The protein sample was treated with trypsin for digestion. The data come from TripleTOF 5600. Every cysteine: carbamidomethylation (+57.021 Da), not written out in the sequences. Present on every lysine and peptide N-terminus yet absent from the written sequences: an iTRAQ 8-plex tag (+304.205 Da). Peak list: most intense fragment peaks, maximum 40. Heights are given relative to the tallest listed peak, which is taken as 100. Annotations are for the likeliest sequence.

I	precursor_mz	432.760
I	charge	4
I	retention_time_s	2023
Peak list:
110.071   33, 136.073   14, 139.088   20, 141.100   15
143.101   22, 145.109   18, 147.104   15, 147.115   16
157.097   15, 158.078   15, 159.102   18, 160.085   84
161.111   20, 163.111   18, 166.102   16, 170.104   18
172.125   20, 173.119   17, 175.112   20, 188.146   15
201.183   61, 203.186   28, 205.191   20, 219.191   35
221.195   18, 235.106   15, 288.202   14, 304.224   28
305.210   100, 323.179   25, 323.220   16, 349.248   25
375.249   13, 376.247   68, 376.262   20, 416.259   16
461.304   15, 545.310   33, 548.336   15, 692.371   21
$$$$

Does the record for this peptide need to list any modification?
No, none to report.

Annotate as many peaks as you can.
288.20 y2+; 416.26 y3+; 545.31 y4+; 692.37 y5+; 376.25 b1+; 305.21 cleaved tag

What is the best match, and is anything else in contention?
ALKDFEQLR
Probability: 99%

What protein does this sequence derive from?
U3 small nucleolar RNA-associated protein 14 homolog A (Utp14a, Q640M1), residues 264 to 272.